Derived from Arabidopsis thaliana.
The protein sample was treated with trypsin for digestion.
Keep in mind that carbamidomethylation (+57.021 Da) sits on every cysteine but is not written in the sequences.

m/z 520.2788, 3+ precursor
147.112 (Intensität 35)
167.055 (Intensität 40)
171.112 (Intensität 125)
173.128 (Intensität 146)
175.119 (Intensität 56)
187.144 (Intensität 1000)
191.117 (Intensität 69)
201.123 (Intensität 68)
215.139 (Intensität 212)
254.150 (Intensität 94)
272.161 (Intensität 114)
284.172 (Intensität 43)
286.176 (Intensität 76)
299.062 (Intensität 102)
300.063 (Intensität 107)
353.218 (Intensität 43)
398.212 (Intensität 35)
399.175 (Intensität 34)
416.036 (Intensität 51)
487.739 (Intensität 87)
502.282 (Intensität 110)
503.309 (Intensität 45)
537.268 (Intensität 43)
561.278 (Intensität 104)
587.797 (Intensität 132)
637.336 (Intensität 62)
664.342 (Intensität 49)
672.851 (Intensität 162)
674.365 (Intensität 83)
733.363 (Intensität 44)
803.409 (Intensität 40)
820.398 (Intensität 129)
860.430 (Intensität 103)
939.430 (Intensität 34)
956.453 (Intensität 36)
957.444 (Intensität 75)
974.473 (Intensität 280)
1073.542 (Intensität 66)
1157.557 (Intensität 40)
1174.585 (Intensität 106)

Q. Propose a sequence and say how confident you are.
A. TIAVTVNGEIYNHK
Probability: 99%

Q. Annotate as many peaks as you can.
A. 147.11 = y1; 171.11 = internal-AV; 173.13 = internal-VT-CO; 187.14 = a2; 201.12 = internal-VT; 215.14 = b2; 254.15 = internal-AVT-H2O; 272.16 = internal-AVT; 284.17 = y2; 286.18 = b3; 398.21 = y3; 487.74 = y8++; 537.27 = y9++; 561.28 = y4; 587.80 = y10++; 637.34 = y11++; 664.34 = y12-NH3++; 672.85 = y12++; 674.37 = y5; 803.41 = y6; 860.43 = y7; 956.45 = y8-H2O; 957.44 = y8-NH3; 974.47 = y8; 1073.54 = y9; 1157.56 = y10-NH3; 1174.59 = y10